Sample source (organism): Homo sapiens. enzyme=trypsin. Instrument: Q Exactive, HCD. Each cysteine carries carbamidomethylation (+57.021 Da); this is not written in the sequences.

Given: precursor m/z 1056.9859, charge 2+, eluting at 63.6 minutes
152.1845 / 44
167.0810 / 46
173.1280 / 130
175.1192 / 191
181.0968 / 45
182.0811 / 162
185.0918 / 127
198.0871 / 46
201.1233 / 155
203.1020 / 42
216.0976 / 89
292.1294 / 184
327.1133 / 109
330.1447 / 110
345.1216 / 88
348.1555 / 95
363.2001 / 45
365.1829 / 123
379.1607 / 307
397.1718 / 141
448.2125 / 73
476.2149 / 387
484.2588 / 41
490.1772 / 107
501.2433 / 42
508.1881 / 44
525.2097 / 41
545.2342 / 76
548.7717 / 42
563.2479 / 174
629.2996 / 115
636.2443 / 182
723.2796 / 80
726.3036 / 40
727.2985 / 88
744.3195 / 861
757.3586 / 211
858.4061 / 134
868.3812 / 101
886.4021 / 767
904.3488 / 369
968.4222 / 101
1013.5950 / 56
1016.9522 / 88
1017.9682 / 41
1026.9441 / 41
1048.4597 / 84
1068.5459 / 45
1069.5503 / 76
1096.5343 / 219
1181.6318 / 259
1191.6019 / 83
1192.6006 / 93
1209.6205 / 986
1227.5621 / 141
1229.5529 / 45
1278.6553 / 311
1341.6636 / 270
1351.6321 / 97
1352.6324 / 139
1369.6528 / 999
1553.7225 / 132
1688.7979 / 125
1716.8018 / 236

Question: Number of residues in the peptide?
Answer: The peptide is 17 residues long.

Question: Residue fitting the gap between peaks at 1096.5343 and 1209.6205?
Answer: Here the gap is 113.0862, a match for leucine or isoleucine (L/I) with its residue mass of 113.0841.

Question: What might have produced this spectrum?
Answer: {"ERSQQQEPLLCPSYQSY": "99%"}

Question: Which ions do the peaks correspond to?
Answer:
ion	m/z
y1	182.0811
y3	397.1718
y6	744.3195
y7	904.3488
y10	1227.5621
b4	501.2433
b5	629.2996
b6	757.3586
b7	886.4021
b9	1096.5343
b9²⁺	548.7717
b10	1209.6205
b11	1369.6528
b14	1716.8018
y3-H2O	379.1607
y6-H2O	726.3036
y6-NH3	727.2985
b10-H2O	1191.6019
b10-NH3	1192.6006
b11-H2O	1351.6321
b11-NH3	1352.6324
a7	858.4061
a9	1068.5459
a10	1181.6318
a11	1341.6636
a14	1688.7979
internal-PS-H2O	167.0810
internal-PS	185.0918
internal-SQ-H2O	198.0871
internal-SQ	216.0976
internal-YQ	292.1294
internal-CPS-H2O	327.1133
internal-PSY-H2O	330.1447
internal-CPS	345.1216
internal-PSY	348.1555
internal-PSYQ	476.2149
internal-PLLC	484.2588
internal-CPSY	508.1881
internal-PSYQS	563.2479

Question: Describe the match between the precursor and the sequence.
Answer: From the calculated m/z, 1056.9864, an error of -0.5 ppm follows.